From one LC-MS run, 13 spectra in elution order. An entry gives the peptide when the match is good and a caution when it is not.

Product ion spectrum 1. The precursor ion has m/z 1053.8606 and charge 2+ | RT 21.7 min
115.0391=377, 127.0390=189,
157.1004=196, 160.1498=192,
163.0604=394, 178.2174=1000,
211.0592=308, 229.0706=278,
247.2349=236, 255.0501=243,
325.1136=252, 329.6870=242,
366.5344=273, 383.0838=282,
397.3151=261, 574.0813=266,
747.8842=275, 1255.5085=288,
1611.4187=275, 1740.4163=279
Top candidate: no confident match

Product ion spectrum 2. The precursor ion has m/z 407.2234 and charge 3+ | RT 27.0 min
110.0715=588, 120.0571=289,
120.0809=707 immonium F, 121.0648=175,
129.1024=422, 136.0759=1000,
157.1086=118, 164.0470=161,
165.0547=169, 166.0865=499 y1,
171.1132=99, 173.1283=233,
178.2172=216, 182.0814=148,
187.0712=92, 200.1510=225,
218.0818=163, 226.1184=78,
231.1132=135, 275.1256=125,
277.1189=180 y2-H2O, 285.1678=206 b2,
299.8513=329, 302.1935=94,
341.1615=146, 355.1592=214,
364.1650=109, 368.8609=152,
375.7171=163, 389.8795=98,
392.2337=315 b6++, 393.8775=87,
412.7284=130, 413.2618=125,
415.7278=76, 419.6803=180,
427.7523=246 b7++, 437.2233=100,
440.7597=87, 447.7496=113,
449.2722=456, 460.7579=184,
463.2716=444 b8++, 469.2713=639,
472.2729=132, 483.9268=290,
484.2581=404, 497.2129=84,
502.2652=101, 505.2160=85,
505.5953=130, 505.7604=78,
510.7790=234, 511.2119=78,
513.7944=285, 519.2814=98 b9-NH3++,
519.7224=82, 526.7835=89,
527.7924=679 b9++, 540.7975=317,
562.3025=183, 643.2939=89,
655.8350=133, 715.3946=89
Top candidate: RQRVKDAAEF, probability 0.95

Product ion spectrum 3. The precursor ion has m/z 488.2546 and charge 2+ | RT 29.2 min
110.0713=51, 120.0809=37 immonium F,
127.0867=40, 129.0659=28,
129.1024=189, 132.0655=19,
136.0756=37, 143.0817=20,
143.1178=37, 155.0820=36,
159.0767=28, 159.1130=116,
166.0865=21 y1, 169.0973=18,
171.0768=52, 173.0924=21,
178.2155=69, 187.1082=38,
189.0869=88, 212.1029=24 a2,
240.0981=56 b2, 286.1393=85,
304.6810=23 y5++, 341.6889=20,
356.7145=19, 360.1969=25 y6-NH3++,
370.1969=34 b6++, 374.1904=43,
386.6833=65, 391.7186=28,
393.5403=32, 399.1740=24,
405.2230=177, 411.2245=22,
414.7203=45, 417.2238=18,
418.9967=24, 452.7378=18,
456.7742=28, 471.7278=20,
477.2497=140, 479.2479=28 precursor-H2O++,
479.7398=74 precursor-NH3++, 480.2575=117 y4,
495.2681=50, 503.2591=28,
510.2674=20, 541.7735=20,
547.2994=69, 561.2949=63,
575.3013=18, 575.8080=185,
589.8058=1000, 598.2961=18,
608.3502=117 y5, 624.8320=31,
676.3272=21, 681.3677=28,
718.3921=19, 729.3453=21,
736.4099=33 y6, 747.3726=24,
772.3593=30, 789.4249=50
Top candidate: [Gln->pyro-Glu]-QQQKSRAF, probability 0.90

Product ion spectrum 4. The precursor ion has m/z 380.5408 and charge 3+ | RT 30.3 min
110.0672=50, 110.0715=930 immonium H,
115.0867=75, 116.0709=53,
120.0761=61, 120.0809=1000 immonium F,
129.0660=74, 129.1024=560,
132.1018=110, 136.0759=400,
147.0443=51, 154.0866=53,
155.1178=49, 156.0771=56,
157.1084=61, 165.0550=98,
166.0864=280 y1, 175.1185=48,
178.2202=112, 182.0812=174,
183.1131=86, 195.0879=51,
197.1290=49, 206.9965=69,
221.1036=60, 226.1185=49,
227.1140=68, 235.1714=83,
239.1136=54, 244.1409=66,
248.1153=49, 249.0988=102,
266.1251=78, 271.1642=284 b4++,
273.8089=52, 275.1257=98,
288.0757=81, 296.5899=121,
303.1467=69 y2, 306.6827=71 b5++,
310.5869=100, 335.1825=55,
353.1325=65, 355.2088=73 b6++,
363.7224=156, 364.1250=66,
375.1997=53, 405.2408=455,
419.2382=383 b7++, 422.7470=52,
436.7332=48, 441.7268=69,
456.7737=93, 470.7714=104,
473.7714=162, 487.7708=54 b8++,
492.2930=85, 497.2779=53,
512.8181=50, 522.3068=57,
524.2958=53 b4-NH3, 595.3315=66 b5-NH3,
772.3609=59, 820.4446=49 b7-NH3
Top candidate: RLRDAPQHF, probability 0.95

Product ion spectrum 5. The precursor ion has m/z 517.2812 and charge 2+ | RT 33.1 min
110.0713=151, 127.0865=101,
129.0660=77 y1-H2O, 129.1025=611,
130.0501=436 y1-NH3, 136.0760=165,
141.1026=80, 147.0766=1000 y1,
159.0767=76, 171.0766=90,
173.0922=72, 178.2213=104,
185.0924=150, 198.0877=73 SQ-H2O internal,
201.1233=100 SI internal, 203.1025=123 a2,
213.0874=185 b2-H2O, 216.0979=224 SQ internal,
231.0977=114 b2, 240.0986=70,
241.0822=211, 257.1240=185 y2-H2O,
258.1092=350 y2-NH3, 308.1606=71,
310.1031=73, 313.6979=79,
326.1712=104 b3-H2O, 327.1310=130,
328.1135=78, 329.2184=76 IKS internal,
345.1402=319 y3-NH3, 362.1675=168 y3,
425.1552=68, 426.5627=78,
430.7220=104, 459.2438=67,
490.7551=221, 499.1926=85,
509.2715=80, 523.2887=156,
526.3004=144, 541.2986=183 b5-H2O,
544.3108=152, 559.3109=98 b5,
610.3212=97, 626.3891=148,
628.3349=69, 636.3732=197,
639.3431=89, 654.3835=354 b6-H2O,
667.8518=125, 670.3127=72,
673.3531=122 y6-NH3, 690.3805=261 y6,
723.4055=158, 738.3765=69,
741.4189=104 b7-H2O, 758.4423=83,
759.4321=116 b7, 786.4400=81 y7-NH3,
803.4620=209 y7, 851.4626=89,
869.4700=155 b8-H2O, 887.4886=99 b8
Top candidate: ETIKSISQQ, probability 0.98

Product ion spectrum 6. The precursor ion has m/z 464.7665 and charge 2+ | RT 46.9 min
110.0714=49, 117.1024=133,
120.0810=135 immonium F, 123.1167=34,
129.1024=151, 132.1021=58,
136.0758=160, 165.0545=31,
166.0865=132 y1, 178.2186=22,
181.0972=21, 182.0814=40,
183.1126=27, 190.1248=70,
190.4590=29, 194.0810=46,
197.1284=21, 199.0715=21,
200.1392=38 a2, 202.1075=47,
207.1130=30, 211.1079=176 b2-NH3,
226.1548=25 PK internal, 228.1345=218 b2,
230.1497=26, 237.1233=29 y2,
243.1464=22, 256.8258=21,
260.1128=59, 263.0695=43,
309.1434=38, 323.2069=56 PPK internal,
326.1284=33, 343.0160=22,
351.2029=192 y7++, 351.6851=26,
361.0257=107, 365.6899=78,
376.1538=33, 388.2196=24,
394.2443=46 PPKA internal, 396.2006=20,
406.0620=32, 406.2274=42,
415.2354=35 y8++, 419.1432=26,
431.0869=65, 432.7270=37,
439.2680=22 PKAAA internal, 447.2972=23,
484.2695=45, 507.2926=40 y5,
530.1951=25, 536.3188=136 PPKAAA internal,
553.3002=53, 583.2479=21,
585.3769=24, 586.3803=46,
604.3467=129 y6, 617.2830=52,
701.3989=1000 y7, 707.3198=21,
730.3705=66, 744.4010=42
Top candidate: VQPPKAAAF, probability 0.95

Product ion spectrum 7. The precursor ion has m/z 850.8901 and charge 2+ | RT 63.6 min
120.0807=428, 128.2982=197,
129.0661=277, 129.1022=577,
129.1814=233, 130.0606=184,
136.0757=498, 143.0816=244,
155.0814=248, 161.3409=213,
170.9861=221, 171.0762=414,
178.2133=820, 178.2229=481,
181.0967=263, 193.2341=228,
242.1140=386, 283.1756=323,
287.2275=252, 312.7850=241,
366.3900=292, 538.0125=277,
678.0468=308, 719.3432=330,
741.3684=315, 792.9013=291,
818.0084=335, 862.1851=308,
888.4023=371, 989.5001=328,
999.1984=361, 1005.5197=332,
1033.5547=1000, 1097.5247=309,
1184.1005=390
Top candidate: unknown

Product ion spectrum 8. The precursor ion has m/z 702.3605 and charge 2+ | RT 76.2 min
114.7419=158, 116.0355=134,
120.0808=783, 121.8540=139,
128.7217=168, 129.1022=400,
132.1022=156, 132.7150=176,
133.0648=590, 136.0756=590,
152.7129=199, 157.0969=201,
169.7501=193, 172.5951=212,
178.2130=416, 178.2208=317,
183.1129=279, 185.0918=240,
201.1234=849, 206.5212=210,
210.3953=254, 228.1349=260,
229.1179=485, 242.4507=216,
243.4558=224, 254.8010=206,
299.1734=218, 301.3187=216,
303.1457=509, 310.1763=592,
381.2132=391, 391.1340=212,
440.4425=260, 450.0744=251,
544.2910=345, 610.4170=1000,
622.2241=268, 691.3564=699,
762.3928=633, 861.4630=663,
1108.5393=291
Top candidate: unknown

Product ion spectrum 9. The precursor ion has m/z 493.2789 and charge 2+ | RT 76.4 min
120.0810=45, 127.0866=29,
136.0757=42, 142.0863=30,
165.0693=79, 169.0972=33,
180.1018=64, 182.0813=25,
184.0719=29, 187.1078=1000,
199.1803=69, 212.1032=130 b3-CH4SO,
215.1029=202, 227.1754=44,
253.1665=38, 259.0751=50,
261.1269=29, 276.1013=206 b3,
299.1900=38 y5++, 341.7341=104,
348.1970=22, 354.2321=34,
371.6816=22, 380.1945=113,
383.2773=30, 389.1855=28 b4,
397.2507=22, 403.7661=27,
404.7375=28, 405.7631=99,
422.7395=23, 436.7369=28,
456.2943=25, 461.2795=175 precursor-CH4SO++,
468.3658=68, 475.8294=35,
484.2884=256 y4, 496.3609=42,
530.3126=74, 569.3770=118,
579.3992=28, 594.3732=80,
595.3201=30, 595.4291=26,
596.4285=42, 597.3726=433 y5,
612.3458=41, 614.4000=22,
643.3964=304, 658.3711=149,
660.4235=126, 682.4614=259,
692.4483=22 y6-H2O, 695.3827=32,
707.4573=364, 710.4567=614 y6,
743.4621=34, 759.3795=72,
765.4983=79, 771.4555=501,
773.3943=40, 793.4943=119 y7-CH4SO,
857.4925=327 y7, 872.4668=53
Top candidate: GAM[Oxidation]LLSHKL, probability 0.95

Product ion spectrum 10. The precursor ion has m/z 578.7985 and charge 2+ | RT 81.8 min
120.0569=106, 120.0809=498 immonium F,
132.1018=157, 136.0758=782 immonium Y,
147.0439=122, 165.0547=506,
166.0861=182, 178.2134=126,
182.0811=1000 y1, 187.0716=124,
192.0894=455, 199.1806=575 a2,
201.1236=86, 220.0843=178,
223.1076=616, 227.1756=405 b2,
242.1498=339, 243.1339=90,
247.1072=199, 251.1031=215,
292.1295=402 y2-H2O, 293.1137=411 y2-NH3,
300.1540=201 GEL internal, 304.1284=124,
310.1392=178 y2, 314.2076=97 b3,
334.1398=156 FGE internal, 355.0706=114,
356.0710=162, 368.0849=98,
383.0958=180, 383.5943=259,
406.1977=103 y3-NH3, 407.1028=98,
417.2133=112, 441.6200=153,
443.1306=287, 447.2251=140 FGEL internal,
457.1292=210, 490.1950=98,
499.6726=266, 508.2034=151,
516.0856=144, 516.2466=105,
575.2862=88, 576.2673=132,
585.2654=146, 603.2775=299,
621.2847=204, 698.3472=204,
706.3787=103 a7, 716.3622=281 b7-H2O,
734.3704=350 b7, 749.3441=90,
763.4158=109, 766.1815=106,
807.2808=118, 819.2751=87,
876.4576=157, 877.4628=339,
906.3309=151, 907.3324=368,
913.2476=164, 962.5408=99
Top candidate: LLSSFGELQY, probability 0.95

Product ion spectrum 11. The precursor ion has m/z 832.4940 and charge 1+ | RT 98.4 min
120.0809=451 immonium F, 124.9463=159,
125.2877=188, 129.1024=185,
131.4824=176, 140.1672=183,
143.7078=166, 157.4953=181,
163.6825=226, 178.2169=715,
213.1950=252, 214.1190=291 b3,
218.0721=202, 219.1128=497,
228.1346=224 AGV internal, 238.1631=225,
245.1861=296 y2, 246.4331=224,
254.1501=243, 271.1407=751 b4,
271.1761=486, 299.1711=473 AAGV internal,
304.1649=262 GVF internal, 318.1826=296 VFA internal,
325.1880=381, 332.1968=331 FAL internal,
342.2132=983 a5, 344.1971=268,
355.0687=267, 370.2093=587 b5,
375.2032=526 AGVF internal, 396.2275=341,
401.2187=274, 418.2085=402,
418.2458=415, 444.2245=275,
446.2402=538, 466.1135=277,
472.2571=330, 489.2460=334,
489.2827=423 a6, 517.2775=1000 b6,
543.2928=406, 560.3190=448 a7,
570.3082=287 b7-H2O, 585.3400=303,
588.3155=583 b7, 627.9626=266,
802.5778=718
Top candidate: AAAGVFALL, probability 0.80; else AAQVFALL, probability 0.10

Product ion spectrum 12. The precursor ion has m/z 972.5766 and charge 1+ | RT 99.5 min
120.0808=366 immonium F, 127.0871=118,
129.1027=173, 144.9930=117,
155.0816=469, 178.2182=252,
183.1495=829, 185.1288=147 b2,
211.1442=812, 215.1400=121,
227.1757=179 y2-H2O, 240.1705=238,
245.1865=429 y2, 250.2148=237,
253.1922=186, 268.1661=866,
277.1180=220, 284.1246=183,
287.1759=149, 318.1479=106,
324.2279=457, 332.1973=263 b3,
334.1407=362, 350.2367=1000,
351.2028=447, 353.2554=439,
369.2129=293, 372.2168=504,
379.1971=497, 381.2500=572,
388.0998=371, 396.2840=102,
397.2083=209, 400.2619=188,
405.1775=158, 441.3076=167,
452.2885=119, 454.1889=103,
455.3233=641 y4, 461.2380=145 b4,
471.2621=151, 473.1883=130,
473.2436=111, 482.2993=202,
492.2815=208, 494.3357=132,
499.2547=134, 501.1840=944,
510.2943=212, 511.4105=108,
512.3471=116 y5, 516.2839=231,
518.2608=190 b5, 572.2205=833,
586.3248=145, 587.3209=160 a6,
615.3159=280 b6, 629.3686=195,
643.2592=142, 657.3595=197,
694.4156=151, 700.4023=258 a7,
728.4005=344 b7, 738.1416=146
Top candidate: LAFEGPILL, probability 0.95

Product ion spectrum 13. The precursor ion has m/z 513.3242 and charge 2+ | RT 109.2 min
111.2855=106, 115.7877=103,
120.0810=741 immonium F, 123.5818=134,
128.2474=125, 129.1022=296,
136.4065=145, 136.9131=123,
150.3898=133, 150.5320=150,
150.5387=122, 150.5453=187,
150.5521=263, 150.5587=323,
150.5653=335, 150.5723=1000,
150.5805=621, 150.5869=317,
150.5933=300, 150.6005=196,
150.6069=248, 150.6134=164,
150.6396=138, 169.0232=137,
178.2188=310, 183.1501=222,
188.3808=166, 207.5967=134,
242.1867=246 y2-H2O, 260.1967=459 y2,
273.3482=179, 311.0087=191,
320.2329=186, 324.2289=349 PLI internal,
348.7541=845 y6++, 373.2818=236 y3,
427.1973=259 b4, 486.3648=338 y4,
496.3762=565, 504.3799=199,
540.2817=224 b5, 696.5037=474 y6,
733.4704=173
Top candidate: [Gln->pyro-Glu]-QAFPLIIKL, probability 0.90

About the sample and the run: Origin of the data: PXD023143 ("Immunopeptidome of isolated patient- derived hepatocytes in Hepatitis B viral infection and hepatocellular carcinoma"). Species of origin: Homo sapiens. Sample conditions: extract: HLA-I bound peptides (immunoprecipitation). These are peptides measured without any protease digest. Peptides were fragmented with HCD and the spectra were recorded on Orbitrap Fusion Lumos.